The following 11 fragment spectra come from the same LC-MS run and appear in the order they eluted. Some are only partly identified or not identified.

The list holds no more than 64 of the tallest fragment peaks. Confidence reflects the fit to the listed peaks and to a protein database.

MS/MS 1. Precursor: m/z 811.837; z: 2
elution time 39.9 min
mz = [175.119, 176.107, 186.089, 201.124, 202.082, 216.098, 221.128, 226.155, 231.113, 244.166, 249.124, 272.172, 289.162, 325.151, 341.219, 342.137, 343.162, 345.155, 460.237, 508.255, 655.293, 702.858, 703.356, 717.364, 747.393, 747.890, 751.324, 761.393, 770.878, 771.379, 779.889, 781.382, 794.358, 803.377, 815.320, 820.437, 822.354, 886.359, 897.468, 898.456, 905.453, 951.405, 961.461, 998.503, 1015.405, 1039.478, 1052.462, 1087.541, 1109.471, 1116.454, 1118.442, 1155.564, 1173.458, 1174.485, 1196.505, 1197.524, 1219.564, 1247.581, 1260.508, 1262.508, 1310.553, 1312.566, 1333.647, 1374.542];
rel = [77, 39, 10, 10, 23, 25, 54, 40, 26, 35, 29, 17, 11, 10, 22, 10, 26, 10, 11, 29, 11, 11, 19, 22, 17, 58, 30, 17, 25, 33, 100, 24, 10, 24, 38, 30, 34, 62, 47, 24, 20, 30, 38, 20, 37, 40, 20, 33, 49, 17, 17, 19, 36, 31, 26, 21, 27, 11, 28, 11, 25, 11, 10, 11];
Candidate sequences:
#1 FTNSGTEAC(+57.02)M(+15.99)GM(+31.99)LR	good
Cleavages seen: 10 of 13; Neutral mass: 1621.659 Da
Interpreted peaks: y1 175.119, a2 221.128, b2-H2O 231.113, b2 249.124, b3-H2O 345.155, y4 508.255, y5 655.293, y6-CH4SO 751.324, y6 815.320, y7 886.359, y8-CH4SO 951.405, y8 1015.405, y10-CH4SO 1109.471, y9 1116.454, y10 1173.458, y11-CH4SO 1196.505, y11 1260.508, y12-CH4SO 1310.553, y12 1374.542

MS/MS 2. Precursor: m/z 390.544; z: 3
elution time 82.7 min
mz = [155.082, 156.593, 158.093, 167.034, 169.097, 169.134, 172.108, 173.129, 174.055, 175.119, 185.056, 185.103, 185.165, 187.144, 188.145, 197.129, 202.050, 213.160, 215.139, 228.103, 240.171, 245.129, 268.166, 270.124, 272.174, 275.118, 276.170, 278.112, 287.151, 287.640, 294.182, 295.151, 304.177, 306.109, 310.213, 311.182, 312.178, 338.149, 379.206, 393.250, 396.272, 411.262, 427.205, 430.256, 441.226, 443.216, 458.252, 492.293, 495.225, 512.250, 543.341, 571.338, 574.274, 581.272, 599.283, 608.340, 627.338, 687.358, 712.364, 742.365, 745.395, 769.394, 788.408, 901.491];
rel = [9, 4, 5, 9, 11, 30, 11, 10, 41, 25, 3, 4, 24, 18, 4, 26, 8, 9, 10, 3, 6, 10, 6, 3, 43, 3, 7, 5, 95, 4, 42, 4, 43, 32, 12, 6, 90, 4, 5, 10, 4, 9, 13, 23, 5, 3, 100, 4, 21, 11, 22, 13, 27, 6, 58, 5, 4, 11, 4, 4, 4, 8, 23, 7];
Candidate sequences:
#1 FRPGLSW(+31.99)FK	good
Cleavages seen: 6 of 8; Neutral mass: 1168.610 Da
Interpreted peaks: int(PGL) 268.166, y2-H2O 276.170, b2-NH3 287.151, y2 294.182, b2 304.177, int(RPG) 311.182, a4 430.256, b4-NH3 441.226, b4 458.252, y3-NH3 495.225, y3 512.250, a5 543.341, b5 571.338, y4-H2O 581.272, y4 599.283, y5 712.364, y6 769.394

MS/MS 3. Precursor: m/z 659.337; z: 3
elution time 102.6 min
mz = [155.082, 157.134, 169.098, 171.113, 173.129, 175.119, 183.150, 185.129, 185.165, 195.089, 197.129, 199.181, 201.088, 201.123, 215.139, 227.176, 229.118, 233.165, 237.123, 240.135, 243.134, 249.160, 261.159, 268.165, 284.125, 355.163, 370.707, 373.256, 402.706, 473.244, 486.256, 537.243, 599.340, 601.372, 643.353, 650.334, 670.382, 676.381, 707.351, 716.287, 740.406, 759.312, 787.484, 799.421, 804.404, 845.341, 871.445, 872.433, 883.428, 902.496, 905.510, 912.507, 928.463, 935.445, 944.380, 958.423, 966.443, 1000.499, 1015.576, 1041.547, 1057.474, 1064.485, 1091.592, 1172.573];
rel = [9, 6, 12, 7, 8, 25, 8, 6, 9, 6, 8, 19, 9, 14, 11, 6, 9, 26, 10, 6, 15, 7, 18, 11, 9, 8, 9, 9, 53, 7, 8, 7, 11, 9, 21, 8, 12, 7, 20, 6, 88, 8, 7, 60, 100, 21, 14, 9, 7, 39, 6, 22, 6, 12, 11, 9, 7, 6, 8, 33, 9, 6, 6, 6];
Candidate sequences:
#1 KELDIAE(+14.02)VEMPGLM(+15.99)NTR	speculative
#2 KELDIAEVE(+14.02)MPGLM(+15.99)NTR	speculative
Neutral mass: 1974.989 Da
Interpreted peaks, taking the likeliest candidate: y1 175.119, b2-H2O 240.135, int(PGL) 268.165, y7-CH4SO 2+ 370.707, y7 2+ 402.706, y4-CH4SO 473.244, b4 486.256, y4 537.243, b5 599.340, y6-CH4SO 643.353, y5 650.334, b6 670.382, y6 707.351, y7-CH4SO 740.406, y7 804.404, y8-CH4SO 871.445, b8 912.507, y8 935.445, b9 1041.547, y9 1064.485

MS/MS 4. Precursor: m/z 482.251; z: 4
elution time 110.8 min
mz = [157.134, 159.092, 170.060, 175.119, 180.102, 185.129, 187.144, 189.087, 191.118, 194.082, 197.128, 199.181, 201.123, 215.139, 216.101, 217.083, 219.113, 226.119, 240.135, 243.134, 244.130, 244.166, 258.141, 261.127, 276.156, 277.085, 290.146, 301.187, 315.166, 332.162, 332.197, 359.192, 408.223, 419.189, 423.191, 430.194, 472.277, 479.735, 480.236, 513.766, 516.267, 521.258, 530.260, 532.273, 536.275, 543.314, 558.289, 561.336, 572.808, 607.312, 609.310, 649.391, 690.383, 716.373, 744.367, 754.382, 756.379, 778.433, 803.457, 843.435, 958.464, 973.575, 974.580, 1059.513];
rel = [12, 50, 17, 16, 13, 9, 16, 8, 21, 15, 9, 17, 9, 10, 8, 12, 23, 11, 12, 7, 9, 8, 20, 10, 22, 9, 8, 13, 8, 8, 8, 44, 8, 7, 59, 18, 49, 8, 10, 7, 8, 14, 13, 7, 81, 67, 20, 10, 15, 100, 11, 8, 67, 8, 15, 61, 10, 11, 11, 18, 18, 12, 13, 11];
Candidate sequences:
#1 KGD(+14.02)DKWVDTIFSLMEK	tentative
#2 K(+14.02)GDDKWVDTIFSLMEK	speculative
#3 KGDD(+14.02)KWVDTIFSLMEK	speculative
Neutral mass: 1924.975 Da
Interpreted peaks, taking the likeliest candidate: immonium W 159.092, y2 276.156, b3 315.166, int(SLM) 332.162, b4 430.194, b8 2+ 479.735, b8 2+ isotope 480.236, b9-H2O 2+ 521.258, b9 2+ 530.260, b5 558.289, y5 607.312, a6 716.373, b6 744.367, y6 754.382, b7 843.435, b8 958.464, b9 1059.513

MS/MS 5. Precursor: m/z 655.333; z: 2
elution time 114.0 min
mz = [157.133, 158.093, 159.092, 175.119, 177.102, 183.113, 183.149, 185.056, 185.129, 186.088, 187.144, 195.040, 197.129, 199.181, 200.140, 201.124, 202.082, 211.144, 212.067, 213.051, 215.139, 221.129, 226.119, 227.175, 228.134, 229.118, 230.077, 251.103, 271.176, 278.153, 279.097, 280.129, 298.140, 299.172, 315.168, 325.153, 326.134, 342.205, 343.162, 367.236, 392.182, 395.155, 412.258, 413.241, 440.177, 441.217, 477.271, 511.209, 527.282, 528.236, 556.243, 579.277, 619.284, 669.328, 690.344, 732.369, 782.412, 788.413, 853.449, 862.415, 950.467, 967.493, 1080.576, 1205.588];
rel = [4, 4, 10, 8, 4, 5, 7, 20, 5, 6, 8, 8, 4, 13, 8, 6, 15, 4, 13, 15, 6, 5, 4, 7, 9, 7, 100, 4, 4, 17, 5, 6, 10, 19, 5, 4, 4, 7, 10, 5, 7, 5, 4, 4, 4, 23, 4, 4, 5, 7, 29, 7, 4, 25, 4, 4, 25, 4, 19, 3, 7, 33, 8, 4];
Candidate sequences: unidentified
Neutral mass: 1308.651 Da

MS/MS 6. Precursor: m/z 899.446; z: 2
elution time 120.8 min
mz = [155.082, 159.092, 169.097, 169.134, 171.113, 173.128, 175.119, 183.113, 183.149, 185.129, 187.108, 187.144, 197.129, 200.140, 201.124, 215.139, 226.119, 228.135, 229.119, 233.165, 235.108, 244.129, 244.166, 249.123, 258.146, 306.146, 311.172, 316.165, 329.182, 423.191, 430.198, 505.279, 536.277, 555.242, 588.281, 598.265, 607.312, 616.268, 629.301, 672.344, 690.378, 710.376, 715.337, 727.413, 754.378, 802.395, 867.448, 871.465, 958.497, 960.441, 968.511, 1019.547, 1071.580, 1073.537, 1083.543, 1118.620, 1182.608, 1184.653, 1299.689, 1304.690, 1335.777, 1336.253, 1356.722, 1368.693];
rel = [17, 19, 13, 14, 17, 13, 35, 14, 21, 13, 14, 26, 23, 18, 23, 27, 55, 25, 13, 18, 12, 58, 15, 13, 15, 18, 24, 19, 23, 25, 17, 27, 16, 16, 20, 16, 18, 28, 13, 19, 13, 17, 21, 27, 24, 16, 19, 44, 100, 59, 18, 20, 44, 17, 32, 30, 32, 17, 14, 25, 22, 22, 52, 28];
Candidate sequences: unassigned
Neutral mass: 1796.877 Da

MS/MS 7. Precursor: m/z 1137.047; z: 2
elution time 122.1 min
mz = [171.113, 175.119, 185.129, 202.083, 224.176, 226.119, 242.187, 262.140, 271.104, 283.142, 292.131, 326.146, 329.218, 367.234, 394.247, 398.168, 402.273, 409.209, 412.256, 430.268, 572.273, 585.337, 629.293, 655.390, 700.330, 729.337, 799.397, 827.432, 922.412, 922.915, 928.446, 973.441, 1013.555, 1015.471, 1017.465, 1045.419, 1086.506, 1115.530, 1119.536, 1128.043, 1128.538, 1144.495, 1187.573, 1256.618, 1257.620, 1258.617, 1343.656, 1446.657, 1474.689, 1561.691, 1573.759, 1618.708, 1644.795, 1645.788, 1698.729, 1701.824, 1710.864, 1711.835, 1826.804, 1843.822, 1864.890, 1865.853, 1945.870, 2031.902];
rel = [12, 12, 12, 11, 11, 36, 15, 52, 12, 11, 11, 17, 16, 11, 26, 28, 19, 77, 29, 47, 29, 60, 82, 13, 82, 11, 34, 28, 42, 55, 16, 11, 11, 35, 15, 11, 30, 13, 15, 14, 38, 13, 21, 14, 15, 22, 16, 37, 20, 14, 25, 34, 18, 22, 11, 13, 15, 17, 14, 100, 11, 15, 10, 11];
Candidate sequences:
#1 KLSTPQGDCSGLASEVAGYFDK	firm
Cleavages seen: 17 of 21; Neutral mass: 2272.079 Da
Interpreted peaks: int(GL) 171.113, int(LA) 185.129, b2-H2O 224.176, int(PQ) 226.119, b2 242.187, y2 262.140, int(PQG) 283.142, int(AGY) 292.131, b3 329.218, int(PQGD) 398.168, a4 402.273, y3 409.209, b4-H2O 412.256, b4 430.268, y4 572.273, y5 629.293, y6 700.330, b15-NH3 2+ 729.337, y7 799.397, b8 827.432, y18 2+ 922.412, y18 2+ isotope 922.915, y8 928.446, y9 1015.471, b10 1017.465, y10 1086.506, p-H2O 2+ 1128.043, p-NH3 2+ 1128.538, b12 1187.573, y12 1256.618, y12 isotope 1257.620, b13 1258.617, y13 1343.656, y14 1446.657, b15 1474.689, y15 1561.691, b16 1573.759, y16 1618.708, b17 1644.795, b17 isotope 1645.788, b18 1701.824, y18-NH3 1826.804, y18 1843.822, b19 1864.890, y20 2031.902

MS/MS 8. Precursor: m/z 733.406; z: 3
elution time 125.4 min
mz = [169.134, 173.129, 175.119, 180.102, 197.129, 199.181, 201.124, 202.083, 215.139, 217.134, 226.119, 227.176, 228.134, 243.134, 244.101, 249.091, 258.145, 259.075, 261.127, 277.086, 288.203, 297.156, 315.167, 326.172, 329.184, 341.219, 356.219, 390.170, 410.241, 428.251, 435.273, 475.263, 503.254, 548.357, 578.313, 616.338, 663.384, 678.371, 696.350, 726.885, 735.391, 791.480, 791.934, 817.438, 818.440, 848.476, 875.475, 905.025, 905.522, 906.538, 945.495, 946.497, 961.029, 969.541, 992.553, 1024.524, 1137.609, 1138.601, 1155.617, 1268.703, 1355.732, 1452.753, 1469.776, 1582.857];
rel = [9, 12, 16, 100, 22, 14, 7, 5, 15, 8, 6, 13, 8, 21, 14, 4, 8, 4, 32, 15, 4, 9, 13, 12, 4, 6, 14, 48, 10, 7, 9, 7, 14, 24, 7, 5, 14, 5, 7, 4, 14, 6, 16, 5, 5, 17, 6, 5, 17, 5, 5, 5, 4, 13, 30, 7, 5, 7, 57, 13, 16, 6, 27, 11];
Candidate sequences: none found
Neutral mass: 2197.196 Da

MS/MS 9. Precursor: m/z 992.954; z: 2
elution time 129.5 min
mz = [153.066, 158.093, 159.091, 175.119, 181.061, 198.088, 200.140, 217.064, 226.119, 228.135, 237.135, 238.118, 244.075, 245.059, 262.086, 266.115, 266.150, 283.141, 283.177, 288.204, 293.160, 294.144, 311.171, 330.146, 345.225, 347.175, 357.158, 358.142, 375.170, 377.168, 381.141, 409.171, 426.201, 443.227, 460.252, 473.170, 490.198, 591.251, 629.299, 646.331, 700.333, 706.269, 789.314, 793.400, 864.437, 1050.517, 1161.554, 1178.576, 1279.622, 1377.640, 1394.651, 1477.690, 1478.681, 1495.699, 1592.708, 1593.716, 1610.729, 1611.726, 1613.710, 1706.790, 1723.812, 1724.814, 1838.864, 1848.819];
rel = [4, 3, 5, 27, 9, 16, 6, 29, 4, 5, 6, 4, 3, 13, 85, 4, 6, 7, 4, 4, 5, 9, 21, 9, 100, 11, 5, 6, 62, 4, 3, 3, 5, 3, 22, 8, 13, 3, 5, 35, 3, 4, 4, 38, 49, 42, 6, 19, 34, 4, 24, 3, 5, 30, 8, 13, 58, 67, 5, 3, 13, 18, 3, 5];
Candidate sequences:
#1 M(+15.99)NIDTDTQWAFWD(+14.02)GVR	speculative
#2 M(+15.99)NIDTDTQWAFWDGVR(+14.02)	speculative
Neutral mass: 1983.893 Da
Interpreted peaks, taking the likeliest candidate: y1-NH3 158.093, immonium W 159.091, y1 175.119, b2-CH4SO 198.088, int(NI-CO) 200.140, int(NI) 228.135, b2-H2O 244.075, b2-NH3 245.059, b2 262.086, b3-CH4SO 311.171, a3 347.175, b3-H2O 357.158, b3-NH3 358.142, b3 375.170, b4-CH4SO 426.201, y4-NH3 443.227, y4 460.252, b4-NH3 473.170, b4 490.198, b5 591.251, y5-NH3 629.299, y5 646.331, b6 706.269, b7-H2O 789.314, y6 793.400, y7 864.437, y8 1050.517, y9-NH3 1161.554, y9 1178.576, y10 1279.622, y11 1394.651, y12-H2O 1477.690, y12-NH3 1478.681, y12 1495.699, y13-H2O 1592.708, y13-H2O isotope 1593.716, y13 1610.729, y13 isotope 1611.726, y14-NH3 1706.790, y14 1723.812, y14 isotope 1724.814

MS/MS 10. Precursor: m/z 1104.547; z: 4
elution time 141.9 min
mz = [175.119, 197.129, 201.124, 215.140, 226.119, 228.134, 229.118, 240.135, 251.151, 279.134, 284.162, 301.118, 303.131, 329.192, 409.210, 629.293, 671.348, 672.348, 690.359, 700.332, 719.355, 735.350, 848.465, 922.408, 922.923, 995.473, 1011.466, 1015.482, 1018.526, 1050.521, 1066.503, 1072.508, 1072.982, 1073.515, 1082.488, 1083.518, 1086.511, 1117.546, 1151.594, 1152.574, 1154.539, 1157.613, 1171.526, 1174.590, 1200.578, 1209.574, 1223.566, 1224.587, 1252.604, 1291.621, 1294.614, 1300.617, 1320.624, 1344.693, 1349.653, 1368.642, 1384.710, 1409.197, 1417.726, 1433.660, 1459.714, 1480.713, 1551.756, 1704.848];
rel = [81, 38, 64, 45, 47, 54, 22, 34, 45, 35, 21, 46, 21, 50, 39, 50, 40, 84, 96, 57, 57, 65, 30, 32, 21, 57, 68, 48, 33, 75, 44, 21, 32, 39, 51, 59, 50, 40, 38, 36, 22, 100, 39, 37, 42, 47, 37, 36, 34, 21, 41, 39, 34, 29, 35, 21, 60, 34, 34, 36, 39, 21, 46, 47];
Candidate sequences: not identified
Neutral mass: 4414.159 Da

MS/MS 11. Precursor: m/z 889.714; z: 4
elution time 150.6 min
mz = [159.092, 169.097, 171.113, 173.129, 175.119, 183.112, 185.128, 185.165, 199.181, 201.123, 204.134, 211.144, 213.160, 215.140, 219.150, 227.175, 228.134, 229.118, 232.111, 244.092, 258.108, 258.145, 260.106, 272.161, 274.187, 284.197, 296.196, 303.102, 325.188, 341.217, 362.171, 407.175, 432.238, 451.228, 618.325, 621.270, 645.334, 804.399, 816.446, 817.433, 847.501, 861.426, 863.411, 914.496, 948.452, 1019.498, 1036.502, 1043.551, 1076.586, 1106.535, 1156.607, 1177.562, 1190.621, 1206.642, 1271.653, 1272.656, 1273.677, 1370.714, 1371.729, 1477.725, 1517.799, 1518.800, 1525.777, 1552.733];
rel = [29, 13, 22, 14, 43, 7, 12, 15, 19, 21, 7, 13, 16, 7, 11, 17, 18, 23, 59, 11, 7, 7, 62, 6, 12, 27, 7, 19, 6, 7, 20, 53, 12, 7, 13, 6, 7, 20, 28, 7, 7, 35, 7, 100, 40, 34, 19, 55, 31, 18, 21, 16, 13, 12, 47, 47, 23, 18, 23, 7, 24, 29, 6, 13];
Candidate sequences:
#1 GILYVDEVNLLDDHLVDILLDSAASGWNTVER as its M+1 isotope	fair
#2 GILYVDEVN(+0.98)LLDDHLVDILLDSAASGWNTVER	speculative
Neutral mass: 3554.827 Da (M+1 peak)
Interpreted peaks, taking the likeliest candidate: immonium W 159.092, b2 171.113, y1 175.119, b3 284.197, int(NLL) 341.217, y5 618.325, y6 804.399, y7 861.426, y8 948.452, y9 1019.498, y11 1177.562

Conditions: Protease: trypsin. Instrument = Q Exactive.